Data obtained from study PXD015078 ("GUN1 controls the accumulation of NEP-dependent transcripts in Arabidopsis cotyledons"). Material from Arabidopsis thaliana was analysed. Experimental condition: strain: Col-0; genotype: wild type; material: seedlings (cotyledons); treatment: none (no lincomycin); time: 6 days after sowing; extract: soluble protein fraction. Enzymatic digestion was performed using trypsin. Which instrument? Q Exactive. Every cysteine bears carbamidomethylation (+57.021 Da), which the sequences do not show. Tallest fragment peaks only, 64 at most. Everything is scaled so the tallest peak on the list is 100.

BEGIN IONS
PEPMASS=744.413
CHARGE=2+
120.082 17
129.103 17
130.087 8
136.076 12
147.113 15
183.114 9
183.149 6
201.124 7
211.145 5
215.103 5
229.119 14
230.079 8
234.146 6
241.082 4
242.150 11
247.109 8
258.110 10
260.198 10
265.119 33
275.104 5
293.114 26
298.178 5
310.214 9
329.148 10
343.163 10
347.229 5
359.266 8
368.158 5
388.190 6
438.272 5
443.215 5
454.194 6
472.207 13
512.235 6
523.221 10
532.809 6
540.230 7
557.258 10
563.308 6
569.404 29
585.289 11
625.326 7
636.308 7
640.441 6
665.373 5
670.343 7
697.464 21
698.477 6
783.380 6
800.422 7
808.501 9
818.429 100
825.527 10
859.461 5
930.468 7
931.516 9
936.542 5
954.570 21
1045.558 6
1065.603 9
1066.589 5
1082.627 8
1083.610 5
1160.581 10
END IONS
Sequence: EYIQEQGAPIVIK (99%)
Modified residues: none | Elemental formula: C68H110N16O21 | Theoretical neutral mass: 1486.8031 Da | Intensity explained: 39% | Backbone bonds with an ion: 10 of 12 | Measured neutral mass: 1486.811 Da | Order not shown by the fragments: E1-Y2, P9-I10
Fragment ions:
265.119 a2
569.404 y5
293.114 b2
954.570 y9
697.464 y7
129.103 y1-H2O
147.113 y1
136.076 Imm-Y
825.527 y8
260.198 y2
310.214 int PIV
808.501 y8-NH3
1065.603 y10-NH3
1082.627 y10
359.266 y3
130.087 y1-NH3
532.809 y10-H2O++
388.190 b3-H2O
640.441 y6
275.104 b2-H2O